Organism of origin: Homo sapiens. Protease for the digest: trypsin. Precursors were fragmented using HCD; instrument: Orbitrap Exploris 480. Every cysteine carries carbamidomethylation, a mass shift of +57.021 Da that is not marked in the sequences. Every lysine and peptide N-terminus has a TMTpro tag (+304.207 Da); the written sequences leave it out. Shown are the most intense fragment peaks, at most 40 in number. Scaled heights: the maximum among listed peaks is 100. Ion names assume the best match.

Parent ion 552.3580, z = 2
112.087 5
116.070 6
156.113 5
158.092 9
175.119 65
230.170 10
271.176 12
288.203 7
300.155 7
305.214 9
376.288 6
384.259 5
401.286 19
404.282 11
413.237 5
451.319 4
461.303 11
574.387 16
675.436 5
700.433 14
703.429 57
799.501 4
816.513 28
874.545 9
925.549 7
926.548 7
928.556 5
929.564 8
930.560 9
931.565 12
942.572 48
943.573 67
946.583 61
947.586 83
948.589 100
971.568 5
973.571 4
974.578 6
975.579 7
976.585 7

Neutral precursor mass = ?
It is 1102.701 Da, since (m/z − 1.00728) × 2 gives that value.

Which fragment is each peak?
175.119  y1 +R
288.203  y2 +L
401.286  y3 +L
700.433  y6 +GLE
404.282  b1 +V
461.303  b2 +G
574.387  b3 +L
703.429  b4 +E
816.513  b5 +L
158.092  y1-NH3
271.176  y2-NH3
384.259  y3-NH3
376.288  a1
675.436  a4
300.155  int(GLE)
413.237  int(GLEL)
112.087  imm R-NH3
305.214  cleaved tag

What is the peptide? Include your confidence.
{"VGLELLR": 0.99}

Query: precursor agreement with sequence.
The expected m/z is 552.3590, making the error -1.8 ppm.